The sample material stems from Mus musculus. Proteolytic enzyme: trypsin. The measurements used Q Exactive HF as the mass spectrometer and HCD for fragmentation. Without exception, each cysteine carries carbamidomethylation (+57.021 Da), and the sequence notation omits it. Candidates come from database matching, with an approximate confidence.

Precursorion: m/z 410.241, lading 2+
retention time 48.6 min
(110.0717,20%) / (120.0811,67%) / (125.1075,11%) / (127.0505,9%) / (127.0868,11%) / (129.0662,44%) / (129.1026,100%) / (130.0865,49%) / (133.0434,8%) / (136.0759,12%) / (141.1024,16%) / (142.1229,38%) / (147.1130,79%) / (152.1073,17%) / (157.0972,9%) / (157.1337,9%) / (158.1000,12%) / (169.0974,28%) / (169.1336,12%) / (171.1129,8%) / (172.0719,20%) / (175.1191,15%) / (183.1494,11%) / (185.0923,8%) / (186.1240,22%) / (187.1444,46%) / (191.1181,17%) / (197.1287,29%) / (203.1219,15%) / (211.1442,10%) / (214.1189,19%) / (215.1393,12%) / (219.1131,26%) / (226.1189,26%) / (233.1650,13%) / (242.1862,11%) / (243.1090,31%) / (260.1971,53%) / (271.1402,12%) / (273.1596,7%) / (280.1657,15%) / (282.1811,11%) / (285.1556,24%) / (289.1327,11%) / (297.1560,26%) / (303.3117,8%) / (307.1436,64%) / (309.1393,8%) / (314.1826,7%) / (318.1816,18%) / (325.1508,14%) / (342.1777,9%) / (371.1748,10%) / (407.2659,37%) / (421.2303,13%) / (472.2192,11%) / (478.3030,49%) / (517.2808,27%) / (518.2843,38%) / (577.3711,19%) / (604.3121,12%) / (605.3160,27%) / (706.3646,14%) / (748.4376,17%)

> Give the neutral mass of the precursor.
818.467 Da, which is the difference m/z − 1.00728 multiplied by 2.

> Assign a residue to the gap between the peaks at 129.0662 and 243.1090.
Gap 114.0428: asparagine (N), residue mass 114.0429.

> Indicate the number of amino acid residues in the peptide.
The peptide is 8 residues long.

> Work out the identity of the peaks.
129.1026 y(1)-18
147.1130 y(1)
120.0811 imm. F
260.1971 y(2)
478.3030 y(4)
130.0865 y(1)-17
129.0662 b(2)
407.2659 y(3)
243.1090 b(3)
285.1556 int(NVA)
577.3711 y(5)
318.1816 int(VAF)
748.4376 y(7)
325.1508 b(4)-17
271.1402 int(GNV)
242.1862 y(2)-18
342.1777 b(4)
314.1826 a(4)

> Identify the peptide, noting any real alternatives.
AGNVAFLK
Confidence: high, 99%